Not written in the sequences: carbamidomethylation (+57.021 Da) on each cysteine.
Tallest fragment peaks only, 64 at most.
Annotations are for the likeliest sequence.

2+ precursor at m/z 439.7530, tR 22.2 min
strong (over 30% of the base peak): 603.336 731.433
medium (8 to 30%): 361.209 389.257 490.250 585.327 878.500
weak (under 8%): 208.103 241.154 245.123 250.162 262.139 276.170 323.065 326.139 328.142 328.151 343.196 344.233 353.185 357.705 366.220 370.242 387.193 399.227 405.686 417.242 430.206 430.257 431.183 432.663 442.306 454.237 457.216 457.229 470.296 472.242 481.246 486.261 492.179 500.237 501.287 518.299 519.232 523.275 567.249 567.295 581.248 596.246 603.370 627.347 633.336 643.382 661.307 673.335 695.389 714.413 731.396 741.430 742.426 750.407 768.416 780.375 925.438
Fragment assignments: 603.34 y5 | 731.43 y6 | 490.25 y4 | 361.21 y3 | 878.50 precursor | 389.26 b3 | 585.33 y5-H2O | 472.24 y4-H2O | 470.30 int(KIEV) | 262.14 y2 | 366.22 y6^2+ | 457.23 int(IEVD) | 276.17 b2 | 518.30 b4 | 357.71 y6-NH3^2+ | 714.41 y6-NH3 | 343.20 y3-H2O
Sequences that fit:
1. FKIEVDK, 0.99
Theoretical neutral mass: 877.4909 Da
Precursor mass error: +0.6 ppm
Matched intensity: 75%
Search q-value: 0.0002
Precursor neutral mass: 877.491 Da
Stretches of unproven order: D6-K7

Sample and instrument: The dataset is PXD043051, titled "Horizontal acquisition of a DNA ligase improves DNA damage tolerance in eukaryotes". The sample analysed here came from Adineta vaga. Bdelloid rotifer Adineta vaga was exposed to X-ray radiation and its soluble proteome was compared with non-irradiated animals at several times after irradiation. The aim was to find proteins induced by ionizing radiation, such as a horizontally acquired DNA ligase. Recorded for this sample: material: whole animal soluble protein extract. Cleaved with trypsin. The instrument was timsTOF Pro.